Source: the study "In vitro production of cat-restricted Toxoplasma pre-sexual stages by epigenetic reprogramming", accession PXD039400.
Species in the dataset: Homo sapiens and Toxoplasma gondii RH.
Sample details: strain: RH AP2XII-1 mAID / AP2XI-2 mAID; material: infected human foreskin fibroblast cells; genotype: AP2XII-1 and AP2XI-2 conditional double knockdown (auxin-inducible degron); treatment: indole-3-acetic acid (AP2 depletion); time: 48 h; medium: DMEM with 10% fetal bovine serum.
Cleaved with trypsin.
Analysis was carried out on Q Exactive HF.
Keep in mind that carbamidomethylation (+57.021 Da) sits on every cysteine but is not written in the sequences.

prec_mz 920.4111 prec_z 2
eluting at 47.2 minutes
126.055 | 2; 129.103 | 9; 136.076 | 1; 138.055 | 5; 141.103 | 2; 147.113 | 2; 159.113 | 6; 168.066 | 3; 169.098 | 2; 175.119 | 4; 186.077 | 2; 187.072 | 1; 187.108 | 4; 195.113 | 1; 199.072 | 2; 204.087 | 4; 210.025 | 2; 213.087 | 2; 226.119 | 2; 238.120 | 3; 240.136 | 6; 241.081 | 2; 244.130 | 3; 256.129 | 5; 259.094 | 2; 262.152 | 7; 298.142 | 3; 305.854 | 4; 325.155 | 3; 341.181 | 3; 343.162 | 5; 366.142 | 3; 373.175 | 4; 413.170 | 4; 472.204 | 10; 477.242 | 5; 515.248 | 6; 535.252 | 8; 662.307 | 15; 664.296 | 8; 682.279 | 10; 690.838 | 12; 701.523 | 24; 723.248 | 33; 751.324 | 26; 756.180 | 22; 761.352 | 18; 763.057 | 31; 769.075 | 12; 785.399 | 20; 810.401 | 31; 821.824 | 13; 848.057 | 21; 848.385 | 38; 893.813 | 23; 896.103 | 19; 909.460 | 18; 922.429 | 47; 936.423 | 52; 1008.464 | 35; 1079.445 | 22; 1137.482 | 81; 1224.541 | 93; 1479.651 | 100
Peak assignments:
175.12 → y1 +R
262.15 → y2 +S
535.25 → y5 +TGN[Deamidated]
664.30 → y6 +E
751.32 → y7 +S
1008.46 → y10 +ASV
1224.54 → y12 +SE
1479.65 → y15 +PSA
187.11 → b2 +SV
169.10 → b2-H2O
256.13 → b3-H2O
343.16 → b4-H2O
159.11 → a2
472.20 → int PSASE
Interpretation: SVSSPSASEASVSETGN[Deamidated]SR, 95%
PTMs: deamidation on N17
Calculated mass: 1838.8130 Da
Cleavages seen: 9 of 18
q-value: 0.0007
Species: Toxoplasma gondii
Neutral mass: 1838.808 Da
Residues the ladder does not order: S1-V2, P5-A7, S8-E9, A10-V12, T15-N17